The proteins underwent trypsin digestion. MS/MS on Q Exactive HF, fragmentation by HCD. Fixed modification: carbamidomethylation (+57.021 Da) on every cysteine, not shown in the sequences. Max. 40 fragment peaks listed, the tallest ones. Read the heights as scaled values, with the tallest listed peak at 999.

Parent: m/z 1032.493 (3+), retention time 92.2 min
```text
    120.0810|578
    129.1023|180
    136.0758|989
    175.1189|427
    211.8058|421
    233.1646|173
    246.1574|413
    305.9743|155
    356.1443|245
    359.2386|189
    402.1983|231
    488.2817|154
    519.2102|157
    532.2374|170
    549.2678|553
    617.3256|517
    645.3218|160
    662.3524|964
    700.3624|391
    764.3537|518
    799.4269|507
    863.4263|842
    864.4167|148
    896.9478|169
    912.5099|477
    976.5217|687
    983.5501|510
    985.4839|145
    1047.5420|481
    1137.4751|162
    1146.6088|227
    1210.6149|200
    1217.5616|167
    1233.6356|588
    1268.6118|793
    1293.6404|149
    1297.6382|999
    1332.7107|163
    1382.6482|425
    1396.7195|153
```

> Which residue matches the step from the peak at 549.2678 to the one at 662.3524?
The distance between the peaks is 113.0846, which fits the residue mass of leucine or isoleucine (L/I), 113.0841.

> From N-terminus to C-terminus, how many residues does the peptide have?
29 residues long.

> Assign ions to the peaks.
y1	175.1189
y2	246.1574
y3	359.2386
y4	488.2817
y5	617.3256
y6	764.3537
y7	863.4263
y8	976.5217
y9	1047.5420
y10	1210.6149
y11	1297.6382
y12	1396.7195
y23++	1217.5616
b5	549.2678
b6	662.3524
y6-CH4SO	700.3624
y7-CH4SO	799.4269
y8-CH4SO	912.5099
y9-CH4SO	983.5501
y10-CH4SO	1146.6088
y12-CH4SO	1332.7107
y16-NH3++	864.4167
b5-NH3	532.2374
b6-NH3	645.3218
a2	233.1646
int. PEE	356.1443
int. ISSN	402.1983
int. PEEY	519.2102
F immonium	120.0810
Y immonium	136.0758

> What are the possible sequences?
FISSNIPEEYGGGGAGYVSYAIVM[Oxidation]EEIAR
Conf.: 0.99

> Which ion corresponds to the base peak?
That peak, m/z 1297.6382, is y11: the last 11 residues (SYAIVMEEIAR), charge 1+.

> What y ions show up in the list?
y1, y2, y3, y4, y5, y6, y7, y8, y9, y10, y11, y12 and y23.